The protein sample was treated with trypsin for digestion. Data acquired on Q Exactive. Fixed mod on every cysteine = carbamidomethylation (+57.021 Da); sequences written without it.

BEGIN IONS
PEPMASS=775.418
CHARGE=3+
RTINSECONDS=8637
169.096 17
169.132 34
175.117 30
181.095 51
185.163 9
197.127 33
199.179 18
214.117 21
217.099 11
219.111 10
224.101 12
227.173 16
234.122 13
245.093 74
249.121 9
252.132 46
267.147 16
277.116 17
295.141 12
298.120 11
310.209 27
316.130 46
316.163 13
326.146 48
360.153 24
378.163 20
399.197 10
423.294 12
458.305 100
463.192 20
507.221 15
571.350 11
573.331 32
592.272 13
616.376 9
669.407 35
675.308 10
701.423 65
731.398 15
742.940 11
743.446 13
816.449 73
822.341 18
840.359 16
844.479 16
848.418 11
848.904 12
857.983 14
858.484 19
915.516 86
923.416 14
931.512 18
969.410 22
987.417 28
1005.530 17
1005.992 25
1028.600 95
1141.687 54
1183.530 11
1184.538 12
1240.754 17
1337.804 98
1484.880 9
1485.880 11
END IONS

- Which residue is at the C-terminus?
  That is arginine (R).

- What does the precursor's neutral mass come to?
  Result 2323.232 Da; calc: (m/z − 1.00728) × 3.

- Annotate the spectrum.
  175.12,y1 +R
458.31,y4 +GII
573.33,y5 +D
701.42,y6 +K
816.45,y7 +D
915.52,y8 +V
1028.60,y9 +L
1141.69,y10 +I
571.35,y10++
1240.75,y11 +V
1337.80,y12 +P
669.41,y12++
1484.88,y13 +F
742.94,y13++
857.98,y15++ +ET
931.51,y16++ +F
245.09,b2 +M[+15.9949]P
316.13,b3 +A
463.19,b4 +F
840.36,b7 +FET
987.42,b8 +F
1183.53,b10 +PV
181.10,b2-CH4SO
252.13,b3-CH4SO
298.12,b3-H2O
399.20,b4-CH4SO
675.31,b6-CH4SO
822.34,b7-H2O
923.42,b8-CH4SO
969.41,b8-H2O
217.10,a2
169.10,int PA
169.13,int PV-CO
197.13,int PV
199.18,int IL-CO
219.11,int AF
227.17,int IL
249.12,int TF
267.15,int FF-CO
277.12,int FE
295.14,int FF
310.21,int PVI
316.16,int PAF
360.15,int FET-H2O
378.16,int FET
423.29,int PVIL
592.27,int PAFFE
743.45,y13++ M+1
858.48,y15++ M+1
1184.54,b10 M+1
1485.88,y13 M+1

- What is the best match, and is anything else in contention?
  M[+15.9949]PAFFETFPVILVDKDGIIR, high